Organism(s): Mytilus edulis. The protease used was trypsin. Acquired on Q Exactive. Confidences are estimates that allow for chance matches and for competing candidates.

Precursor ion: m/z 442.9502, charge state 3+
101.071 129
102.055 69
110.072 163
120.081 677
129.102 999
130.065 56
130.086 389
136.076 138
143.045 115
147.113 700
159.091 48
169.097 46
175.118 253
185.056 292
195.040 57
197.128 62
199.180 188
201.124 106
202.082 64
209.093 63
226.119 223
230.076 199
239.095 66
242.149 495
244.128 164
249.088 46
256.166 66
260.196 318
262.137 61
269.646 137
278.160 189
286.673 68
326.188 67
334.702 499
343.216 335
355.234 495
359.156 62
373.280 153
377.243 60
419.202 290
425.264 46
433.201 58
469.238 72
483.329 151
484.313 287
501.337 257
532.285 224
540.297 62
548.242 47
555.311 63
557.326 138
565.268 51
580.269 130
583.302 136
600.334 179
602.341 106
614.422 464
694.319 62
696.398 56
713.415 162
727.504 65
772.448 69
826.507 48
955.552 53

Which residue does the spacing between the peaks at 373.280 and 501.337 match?
With a residue mass of 128.059, glutamine (Q) matches the gap of 128.057.

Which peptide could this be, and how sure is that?
KDKDLLLQLLK [99%]

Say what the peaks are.
immonium Q = 101.071 | y1-H2O = 129.102 | y1-NH3 = 130.086 | y1 = 147.113 | b2-H2O = 226.119 | b2 = 244.128 | y2 = 260.196 | internal-LLQ = 355.234 | internal-DKD = 359.156 | y3 = 373.280 | b4-H2O = 469.238 | y4-H2O = 483.329 | y4-NH3 = 484.313 | y4 = 501.337 | b5-NH3 = 583.302 | b5 = 600.334 | y5 = 614.422 | b6-NH3 = 696.398 | b6 = 713.415 | y6 = 727.504 | b7 = 826.507

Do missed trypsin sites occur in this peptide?
The count is 2, after K1 and K3.

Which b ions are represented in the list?
b2, b5, b6 and b7.

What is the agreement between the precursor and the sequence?
Theory gives m/z 442.9500; the error is then +0.4 ppm.